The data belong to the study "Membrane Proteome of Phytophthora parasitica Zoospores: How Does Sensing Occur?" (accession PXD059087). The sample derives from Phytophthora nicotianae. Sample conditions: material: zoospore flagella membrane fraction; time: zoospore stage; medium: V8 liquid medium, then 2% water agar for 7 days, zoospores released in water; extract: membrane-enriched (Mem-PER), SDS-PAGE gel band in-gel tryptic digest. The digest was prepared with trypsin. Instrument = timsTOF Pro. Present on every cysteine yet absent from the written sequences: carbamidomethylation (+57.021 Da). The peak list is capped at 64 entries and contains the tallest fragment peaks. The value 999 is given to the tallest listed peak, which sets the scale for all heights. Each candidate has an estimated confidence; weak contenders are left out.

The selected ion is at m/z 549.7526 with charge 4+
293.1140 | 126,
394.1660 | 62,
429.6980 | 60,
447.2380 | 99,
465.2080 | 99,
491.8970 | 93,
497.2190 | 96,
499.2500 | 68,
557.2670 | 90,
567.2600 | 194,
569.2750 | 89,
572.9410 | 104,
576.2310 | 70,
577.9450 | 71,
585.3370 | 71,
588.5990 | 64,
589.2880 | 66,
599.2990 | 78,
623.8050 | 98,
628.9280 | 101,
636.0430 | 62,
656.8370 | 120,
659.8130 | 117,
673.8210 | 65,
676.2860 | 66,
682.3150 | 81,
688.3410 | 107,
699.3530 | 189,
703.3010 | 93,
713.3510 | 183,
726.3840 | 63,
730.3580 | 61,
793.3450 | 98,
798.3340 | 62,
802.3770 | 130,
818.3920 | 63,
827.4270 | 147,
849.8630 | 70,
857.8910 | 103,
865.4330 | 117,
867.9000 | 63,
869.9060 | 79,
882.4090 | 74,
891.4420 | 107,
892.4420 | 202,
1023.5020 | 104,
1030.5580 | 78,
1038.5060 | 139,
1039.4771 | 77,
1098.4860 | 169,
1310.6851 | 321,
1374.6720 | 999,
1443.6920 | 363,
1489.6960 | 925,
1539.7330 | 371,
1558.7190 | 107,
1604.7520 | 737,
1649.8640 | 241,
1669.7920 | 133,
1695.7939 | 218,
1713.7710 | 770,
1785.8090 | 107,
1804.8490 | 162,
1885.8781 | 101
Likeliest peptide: YETAQNN[+0.9840]GAAHFLEHM[+15.9949]AFK [0.65]; or YETAQN[+0.9840]NGAAHFLEHM[+15.9949]AFK [0.10]; or another sequence or form [0.25]
Fragment assignments for the leading candidate: y(7) 891.4420, y(8) 1038.5060, y(10)(2+) 623.8050, y(12) 1374.6720, y(13) 1489.6960, y(14)(2+) 802.3770, y(15)(3+) 577.9450, b(2) 293.1140, b(3) 394.1660, y(14)-CH4SO 1539.7330, y(15)-H2O 1713.7710, y(15)-NH3(2+) 857.8910, y(16)-NH3 1785.8090, y(17)-H2O 1885.8781, b(5)-NH3 576.2310